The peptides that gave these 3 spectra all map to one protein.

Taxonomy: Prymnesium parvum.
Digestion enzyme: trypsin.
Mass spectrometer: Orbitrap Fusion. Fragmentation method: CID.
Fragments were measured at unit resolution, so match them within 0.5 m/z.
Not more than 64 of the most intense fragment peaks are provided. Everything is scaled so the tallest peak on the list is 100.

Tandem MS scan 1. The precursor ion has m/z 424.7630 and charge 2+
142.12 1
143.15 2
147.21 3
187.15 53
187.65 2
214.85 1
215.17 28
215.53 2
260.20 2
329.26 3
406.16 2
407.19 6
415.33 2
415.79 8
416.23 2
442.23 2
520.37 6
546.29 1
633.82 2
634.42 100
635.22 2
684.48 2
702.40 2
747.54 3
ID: TLNLFLK
Conf.: firm, 99%
Annotation:
147.21,y(1)
187.15,a(2)
215.17,b(2)
260.20,y(2)
329.26,b(3)
407.19,y(3)
415.79,precursor-H2O^2
520.37,y(4)
634.42,y(5)
635.22,y(5) 13C
702.40,b(6)
747.54,y(6)

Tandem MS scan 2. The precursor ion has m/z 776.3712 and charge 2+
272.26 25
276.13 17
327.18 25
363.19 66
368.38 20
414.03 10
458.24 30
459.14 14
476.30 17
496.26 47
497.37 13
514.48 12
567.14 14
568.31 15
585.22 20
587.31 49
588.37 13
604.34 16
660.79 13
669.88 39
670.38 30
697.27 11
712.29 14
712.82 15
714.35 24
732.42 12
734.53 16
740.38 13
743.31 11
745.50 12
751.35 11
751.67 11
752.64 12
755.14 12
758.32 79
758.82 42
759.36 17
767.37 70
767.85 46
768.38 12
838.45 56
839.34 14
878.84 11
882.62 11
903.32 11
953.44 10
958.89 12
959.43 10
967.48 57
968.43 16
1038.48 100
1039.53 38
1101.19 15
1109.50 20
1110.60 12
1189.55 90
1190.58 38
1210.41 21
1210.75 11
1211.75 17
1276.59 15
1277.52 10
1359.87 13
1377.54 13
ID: NVQTAAESM[+15.9949]QLSTR
Conf.: firm, 99%
Annotation:
276.13,y(2)
363.19,y(3)
458.24,y(4)-H2O
476.30,y(4)
496.26,b(5)-H2O
497.37,b(5)-H2O 13C
568.31,b(6)-NH3
585.22,b(6)
587.31,y(5)-NH3
588.37,y(5)-NH3 13C
604.34,y(5)
669.88,y(12)^2
697.27,b(7)-NH3
714.35,b(7)
751.35,y(6)
767.37,precursor-H2O^2
838.45,y(7)
839.34,y(7) 13C
967.48,y(8)
968.43,y(8) 13C
1038.48,y(9)
1039.53,y(9) 13C
1109.50,y(10)
1110.60,y(10) 13C
1189.55,b(11)
1190.58,b(11) 13C
1276.59,b(12)
1277.52,b(12) 13C
1377.54,b(13)

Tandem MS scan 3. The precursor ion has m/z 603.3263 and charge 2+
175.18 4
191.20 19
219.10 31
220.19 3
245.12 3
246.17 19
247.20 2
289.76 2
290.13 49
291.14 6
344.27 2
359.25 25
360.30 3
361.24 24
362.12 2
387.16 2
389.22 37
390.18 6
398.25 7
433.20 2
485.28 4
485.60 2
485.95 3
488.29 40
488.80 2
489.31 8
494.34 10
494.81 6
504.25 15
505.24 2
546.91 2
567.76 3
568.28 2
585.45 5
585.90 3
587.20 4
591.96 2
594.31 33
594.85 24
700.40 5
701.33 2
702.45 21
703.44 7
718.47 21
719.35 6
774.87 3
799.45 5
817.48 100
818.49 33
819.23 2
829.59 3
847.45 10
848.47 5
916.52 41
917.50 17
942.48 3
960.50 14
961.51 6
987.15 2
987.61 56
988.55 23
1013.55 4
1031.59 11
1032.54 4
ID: AFAVDTLELAR
Conf.: firm, 99%
Annotation:
175.18,y(1)
191.20,a(2)
219.10,b(2)
246.17,y(2)
290.13,b(3)
359.25,y(3)
360.30,y(3) 13C
361.24,a(4)
389.22,b(4)
390.18,b(4) 13C
488.29,y(4)
494.34,y(9)^2
504.25,b(5)
505.24,b(5) 13C
587.20,b(6)-H2O
594.31,precursor-H2O^2
700.40,b(7)-H2O
701.33,b(7)-H2O 13C
702.45,y(6)
703.44,y(6) 13C
718.47,b(7)
719.35,b(7) 13C
799.45,y(7)-H2O
817.48,y(7)
818.49,y(7) 13C
847.45,b(8)
848.47,b(8) 13C
916.52,y(8)
917.50,y(8) 13C
942.48,b(9)-H2O
960.50,b(9)
961.51,b(9) 13C
987.61,y(9)
988.55,y(9) 13C
1013.55,b(10)-H2O
1031.59,b(10)
1032.54,b(10) 13C

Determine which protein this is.
MIR domain-containing protein (AB1Y20_000761, A0AB34K5R9).